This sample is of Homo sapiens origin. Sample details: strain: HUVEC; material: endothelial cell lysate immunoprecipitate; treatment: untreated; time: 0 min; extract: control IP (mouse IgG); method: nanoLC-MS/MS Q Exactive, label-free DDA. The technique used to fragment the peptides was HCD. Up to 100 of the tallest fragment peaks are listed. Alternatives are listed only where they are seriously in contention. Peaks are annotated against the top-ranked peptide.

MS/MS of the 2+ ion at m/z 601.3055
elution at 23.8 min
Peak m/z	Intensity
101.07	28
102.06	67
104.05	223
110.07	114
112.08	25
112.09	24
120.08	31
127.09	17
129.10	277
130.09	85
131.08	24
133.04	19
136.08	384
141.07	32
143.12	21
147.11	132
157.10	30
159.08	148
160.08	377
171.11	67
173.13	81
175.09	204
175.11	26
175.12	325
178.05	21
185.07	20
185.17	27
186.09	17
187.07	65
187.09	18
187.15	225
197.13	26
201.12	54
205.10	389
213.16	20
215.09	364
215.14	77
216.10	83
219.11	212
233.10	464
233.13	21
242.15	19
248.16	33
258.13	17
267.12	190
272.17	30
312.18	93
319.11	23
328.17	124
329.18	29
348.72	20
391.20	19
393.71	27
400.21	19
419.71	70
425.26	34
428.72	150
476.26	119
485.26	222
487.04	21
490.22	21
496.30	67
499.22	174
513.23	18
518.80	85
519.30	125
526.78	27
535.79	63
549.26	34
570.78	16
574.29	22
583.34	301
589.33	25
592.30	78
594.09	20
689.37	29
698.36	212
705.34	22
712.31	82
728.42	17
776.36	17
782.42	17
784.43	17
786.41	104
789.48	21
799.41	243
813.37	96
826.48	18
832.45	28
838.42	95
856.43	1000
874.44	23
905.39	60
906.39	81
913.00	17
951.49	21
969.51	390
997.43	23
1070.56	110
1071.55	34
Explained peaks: 856.43: y8, 233.10: b2, 969.51: y9, 205.10: a2, 215.09: b2-H2O, 175.12: y1, 583.34: y5, 799.41: y7, 187.15: int TI-CO, 104.05: imm. M, 485.26: y9++, 698.36: y6, 428.72: y8++, 159.08: int GT, 328.17: b3-H2O, 476.26: y9-H2O++, 110.07: imm. H, 1070.56: y10, 838.42: y8-H2O, 312.18: y2, 592.30: precursor-H2O++, 215.14: int TI, 419.71: y8-H2O++, 496.30: y4, 171.11: int IG, 535.79: y10++, 425.26: y3, 141.07: int GT-H2O, 526.78: y10-H2O++, 197.13: int TI-H2O, 131.08: int GT-CO, 112.09: imm. R-NH3, 143.12: int IG-CO, 400.21: y7++, 391.20: y7-H2O++
Proposed peptide: MTIGTDSALHR
Confidence: secure, 99%
Mods: none; Elemental formula: C49H84N16O17S; Calculated monoisotopic mass: 1200.5921 Da; Precursor mass error: +3.6 ppm; Explained intensity: 60%; Bonds covered: 10 of 10; Precursor neutral mass: 1200.596 Da; Order taken from the database: none